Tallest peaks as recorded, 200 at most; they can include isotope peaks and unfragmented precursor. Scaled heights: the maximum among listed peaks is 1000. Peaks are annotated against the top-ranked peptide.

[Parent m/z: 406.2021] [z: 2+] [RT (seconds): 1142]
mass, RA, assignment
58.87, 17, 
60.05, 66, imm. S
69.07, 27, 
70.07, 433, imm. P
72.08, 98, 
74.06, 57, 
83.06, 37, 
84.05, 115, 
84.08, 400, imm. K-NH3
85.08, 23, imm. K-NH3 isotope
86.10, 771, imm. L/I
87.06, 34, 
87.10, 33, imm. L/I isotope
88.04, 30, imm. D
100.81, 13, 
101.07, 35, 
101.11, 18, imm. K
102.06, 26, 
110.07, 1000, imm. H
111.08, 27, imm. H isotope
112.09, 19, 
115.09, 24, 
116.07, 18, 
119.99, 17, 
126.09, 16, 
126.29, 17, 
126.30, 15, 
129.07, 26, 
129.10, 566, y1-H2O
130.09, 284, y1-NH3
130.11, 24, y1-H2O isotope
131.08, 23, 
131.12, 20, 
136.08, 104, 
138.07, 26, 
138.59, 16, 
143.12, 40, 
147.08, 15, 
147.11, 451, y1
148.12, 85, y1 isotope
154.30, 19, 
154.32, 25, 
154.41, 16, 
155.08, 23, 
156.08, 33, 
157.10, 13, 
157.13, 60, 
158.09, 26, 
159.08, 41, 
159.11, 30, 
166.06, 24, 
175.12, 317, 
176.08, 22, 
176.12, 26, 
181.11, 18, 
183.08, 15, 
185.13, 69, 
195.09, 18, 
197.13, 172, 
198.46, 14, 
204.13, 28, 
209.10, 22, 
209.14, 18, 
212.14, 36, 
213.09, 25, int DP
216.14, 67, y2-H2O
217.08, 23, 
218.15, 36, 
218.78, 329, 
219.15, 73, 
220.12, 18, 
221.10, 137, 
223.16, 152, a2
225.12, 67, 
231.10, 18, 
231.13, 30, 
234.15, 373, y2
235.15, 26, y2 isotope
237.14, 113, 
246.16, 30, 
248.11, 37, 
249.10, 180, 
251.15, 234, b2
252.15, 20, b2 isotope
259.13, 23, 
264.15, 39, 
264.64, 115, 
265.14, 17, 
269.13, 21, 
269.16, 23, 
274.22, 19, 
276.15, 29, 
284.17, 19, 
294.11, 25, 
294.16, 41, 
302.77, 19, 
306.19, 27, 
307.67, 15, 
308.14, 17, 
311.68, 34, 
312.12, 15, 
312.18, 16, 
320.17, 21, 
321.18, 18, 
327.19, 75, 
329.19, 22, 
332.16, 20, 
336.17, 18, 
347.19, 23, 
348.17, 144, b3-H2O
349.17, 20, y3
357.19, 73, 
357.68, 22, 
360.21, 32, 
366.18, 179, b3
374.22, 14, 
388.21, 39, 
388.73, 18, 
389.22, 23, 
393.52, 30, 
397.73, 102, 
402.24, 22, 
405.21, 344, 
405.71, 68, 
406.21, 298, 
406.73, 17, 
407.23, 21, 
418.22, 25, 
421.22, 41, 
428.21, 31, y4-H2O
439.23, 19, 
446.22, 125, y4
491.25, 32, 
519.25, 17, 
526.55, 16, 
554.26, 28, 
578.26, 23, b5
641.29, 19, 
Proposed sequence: HLDPDSK (very high, 99%)
Modifications: none | Calculated monoisotopic mass: 810.3872 Da | Precursor error: +3.0 ppm | Intensity explained: 53% | Cleavages seen: 5 of 6 | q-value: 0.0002 | Order not fixed by the main ion series: H1-L2

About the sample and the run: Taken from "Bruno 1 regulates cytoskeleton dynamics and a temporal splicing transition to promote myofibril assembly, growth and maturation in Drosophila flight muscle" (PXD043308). The sample derives from Drosophila melanogaster. Dissected flight muscle (30 flies per sample) processed with iST kit (trypsin); peptides separated on 25 cm C18 nanoLC column, 100 min gradient; Q Exactive HF, data-dependent top-10 acquisition, label-free. The sample: material: flight muscle. Proteolysis: trypsin. Instrument: Q Exactive HF; fragmentation: HCD.